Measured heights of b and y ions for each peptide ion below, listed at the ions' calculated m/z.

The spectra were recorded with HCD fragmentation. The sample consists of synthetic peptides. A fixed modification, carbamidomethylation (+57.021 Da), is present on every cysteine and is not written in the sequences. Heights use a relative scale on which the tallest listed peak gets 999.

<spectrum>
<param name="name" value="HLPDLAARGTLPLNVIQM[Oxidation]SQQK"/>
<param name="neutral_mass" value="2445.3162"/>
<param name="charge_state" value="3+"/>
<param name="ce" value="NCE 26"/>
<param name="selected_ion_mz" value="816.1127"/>
<mz>147.11 251.15 275.17 490.26 573.32 651.35 678.39 735.41 765.36 784.95 841.49 878.44 900.49 992.55 1050.07 1091.55 1098.59 1155.14 1301.69</mz>
<rel_int>11 612 11 21 21 11 11 21 32 32 11 21 11 54 11 11 999 32 21</rel_int>
<assignment>"y1" "b2" "y2" "y4" "b11++" "y11++" "b13++" "b14++" "y6" "b15++" "b16++" "y7" "y16++" "y18++" "y19++" "y9" "y20++" "y21++" "y11"</assignment>
</spectrum>

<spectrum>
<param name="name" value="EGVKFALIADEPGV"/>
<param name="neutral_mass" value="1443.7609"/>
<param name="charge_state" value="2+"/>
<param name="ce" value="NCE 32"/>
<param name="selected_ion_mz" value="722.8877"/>
<mz>175.11 187.07 272.16 401.20 414.23 561.30 632.34 745.42 858.51 929.55 1044.57 1173.61</mz>
<rel_int>60 30 999 10 10 20 40 70 50 20 30 60</rel_int>
<assignment>"y2" "b2" "y3" "y4" "b4" "b5" "b6" "b7" "b8" "b9" "b10" "b11"</assignment>
</spectrum>

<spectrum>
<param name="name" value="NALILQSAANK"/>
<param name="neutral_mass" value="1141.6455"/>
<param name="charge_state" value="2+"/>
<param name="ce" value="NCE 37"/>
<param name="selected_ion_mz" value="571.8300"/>
<mz>147.11 186.09 261.16 299.17 332.19 403.23 412.26 490.26 618.32 731.40 844.49 957.57</mz>
<rel_int>70 619 270 999 240 190 90 370 270 659 430 170</rel_int>
<assignment>"y1" "b2" "y2" "b3" "y3" "y4" "b4" "y5" "y6" "y7" "y8" "y9"</assignment>
</spectrum>

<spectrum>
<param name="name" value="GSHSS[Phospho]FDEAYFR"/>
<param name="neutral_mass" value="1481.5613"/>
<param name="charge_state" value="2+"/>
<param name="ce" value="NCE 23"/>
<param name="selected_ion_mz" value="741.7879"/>
<mz>175.12 282.12 322.19 369.15 485.25 536.15 556.29 669.76 683.22 685.33 713.28 798.25 800.36 927.29 947.43 998.33 1114.42 1161.39 1201.46 1308.46</mz>
<rel_int>130 360 170 140 180 70 180 999 80 330 90 150 140 130 220 70 160 80 330 70</rel_int>
<assignment>"y1" "b3" "y2" "b4" "y3" "b5" "y4" "y10++" "b6" "y5" "y11++" "b7" "y6" "b8" "y7" "b9" "y8" "b10" "y9" "b11"</assignment>
</spectrum>

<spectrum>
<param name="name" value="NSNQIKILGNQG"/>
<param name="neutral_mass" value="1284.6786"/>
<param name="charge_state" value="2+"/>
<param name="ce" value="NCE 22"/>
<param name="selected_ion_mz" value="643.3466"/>
<mz>202.08 204.10 316.13 318.14 375.16 444.18 488.25 541.80 542.81 557.27 586.33 601.33 605.83 685.36 729.43 798.45 842.51 911.53 968.55 970.57 1082.60 1084.61</mz>
<rel_int>190 450 120 170 480 360 300 210 160 390 130 130 839 70 649 430 400 999 200 160 460 180</rel_int>
<assignment>"b2" "y2" "b3" "y3" "y4" "b4" "y5" "b10++" "y10++" "b5" "y11++" "y6" "b11++" "b6" "y7" "b7" "y8" "b8" "b9" "y9" "b10" "y10"</assignment>
</spectrum>

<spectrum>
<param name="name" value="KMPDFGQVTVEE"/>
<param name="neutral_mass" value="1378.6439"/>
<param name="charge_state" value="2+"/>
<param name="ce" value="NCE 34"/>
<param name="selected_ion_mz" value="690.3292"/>
<mz>148.06 260.14 277.10 338.66 376.17 402.69 452.22 472.22 477.22 502.75 619.29 676.31 804.37 903.44 1004.49 1103.56 1232.60</mz>
<rel_int>999 303 515 91 121 182 30 212 30 182 151 182 636 394 424 242 61</rel_int>
<assignment>"y1" "b2" "y2" "b6++" "y3" "b7++" "b8++" "b4" "y4" "b9++" "b5" "b6" "b7" "b8" "b9" "b10" "b11"</assignment>
</spectrum>

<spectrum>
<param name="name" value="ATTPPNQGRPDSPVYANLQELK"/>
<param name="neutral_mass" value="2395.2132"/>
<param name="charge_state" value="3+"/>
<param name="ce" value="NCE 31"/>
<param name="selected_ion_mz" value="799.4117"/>
<mz>147.11 173.09 260.20 371.19 389.24 517.30 587.83 630.38 744.43 815.46 843.94 883.93 907.97 964.99 978.53 1013.52 1062.05 1077.59 1112.57 1174.65 1261.68</mz>
<rel_int>147 118 206 29 88 88 29 59 118 176 147 59 59 235 235 999 970 29 118 88 176</rel_int>
<assignment>"y1" "b2" "y2" "b4" "y3" "y4" "y10++" "y5" "y6" "y7" "y15++" "b17++" "y16++" "y17++" "y8" "y18++" "y19++" "y9" "y20++" "y10" "y11"</assignment>
</spectrum>

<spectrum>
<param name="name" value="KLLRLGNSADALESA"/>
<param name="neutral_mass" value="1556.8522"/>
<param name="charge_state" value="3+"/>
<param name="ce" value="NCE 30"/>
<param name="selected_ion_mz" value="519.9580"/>
<mz>177.09 306.13 441.78 477.30 511.37 534.81 570.33 624.46 626.87 691.39 734.91 795.52 953.59 1068.62 1139.65</mz>
<rel_int>739 30 10 30 20 370 999 10 579 360 40 10 10 40 90</rel_int>
<assignment>"y2" "y3" "b8++" "b9++" "b4" "b10++" "b11++" "b5" "b12++" "b13++" "b14++" "b7" "b9" "b10" "b11"</assignment>
</spectrum>